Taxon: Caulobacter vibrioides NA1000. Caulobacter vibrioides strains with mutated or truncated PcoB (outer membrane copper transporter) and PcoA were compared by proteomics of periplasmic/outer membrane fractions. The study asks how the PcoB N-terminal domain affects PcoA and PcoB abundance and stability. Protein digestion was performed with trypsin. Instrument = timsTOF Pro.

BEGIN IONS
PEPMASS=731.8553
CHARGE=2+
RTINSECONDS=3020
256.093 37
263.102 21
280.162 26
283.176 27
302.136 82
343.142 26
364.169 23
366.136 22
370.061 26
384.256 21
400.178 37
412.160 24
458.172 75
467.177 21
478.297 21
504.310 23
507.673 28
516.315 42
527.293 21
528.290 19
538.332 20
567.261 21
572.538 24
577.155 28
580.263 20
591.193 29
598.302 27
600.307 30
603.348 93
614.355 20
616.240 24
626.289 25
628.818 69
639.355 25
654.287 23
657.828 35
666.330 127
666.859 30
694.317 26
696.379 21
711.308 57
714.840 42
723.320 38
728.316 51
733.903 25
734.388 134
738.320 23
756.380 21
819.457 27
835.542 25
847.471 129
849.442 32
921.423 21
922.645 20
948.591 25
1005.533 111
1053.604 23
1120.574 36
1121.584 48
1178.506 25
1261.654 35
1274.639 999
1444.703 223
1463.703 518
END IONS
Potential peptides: {"MGPGDGTLMSDLLR": 0.99}
Mods: none; Molecular formula: C60H103N17O21S2; Calculated mass: 1461.6956 Da; Precursor mass error: +0.3 ppm; Matched intensity: 50%; Bond coverage: 8 of 13; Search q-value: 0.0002; Stretches of unproven order: P3-G4, G6-T7, D11-R14
Identified fragments: 343.142 is b4, 458.172 is b5, 516.315 is y4, 603.348 is y5, 616.240 is b7, 628.818 is y12-H2O 2+, 657.828 is y13-NH3 2+, 666.330 is y13 2+, 711.308 is b8-H2O, 734.388 is y6, 847.471 is y7, 1005.533 is y9, 1120.574 is y10, 1121.584 is y10 13C, 1274.639 is y12